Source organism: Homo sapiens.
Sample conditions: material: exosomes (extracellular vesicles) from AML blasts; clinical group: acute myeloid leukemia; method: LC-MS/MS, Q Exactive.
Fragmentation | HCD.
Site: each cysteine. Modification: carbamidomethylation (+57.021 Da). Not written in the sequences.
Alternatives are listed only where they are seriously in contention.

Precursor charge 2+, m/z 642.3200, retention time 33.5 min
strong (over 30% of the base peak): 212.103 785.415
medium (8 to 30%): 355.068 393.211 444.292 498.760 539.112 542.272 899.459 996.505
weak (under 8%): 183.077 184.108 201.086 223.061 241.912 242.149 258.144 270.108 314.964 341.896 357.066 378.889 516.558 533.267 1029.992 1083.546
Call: EASPNPEDGIVR
Posterior probability: 90%
Formula: C53H86N16O21; Precursor mass error: +7.9 ppm; Bonds covered: 5 of 11
Assignments: 444.292: y4, 785.415: y7, 393.211: y7^2, 899.459: y8, 996.505: y9, 498.760: y9^2, 1083.546: y10, 542.272: y10^2, 201.086: b2, 533.267: y10-18^2, 183.077: b2-18, 270.108: b3-18, 184.108: PN-28 internal, 212.103: PN internal